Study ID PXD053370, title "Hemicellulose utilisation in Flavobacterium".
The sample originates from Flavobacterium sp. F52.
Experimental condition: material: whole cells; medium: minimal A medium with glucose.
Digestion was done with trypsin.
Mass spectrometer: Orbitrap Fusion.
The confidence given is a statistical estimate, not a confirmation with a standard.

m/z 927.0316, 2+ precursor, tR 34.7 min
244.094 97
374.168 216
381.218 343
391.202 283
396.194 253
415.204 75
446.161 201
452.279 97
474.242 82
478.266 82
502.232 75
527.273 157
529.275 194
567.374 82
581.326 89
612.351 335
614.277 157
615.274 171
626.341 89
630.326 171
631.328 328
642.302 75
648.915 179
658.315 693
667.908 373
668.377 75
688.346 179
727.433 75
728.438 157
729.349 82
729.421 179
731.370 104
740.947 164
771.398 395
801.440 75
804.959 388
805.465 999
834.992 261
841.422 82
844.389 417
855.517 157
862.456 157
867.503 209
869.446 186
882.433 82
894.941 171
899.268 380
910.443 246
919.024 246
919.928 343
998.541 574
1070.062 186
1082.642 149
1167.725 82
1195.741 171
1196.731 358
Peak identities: {"b3": 374.168, "int. PIIQ": 452.279, "b4": 502.232, "int. PIIQE": 581.326, "b12++": 612.351, "b6": 658.315, "y13-NH3++": 667.908, "y6": 727.433, "b7": 771.398, "y15++": 804.959, "y7": 855.517, "b10": 998.541, "y10": 1082.642, "y11": 1195.741}
Match: MIEQGVIGGIKPIIQEK
Confidence: firm, 99%
Other possibilities: nothing close
PTMs: none
Intensity explained: 31%
Bonds covered: 8 of 16
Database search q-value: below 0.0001
Residues whose order the peaks leave open: M1-I2, G5-V6, G8-I10, I13-K17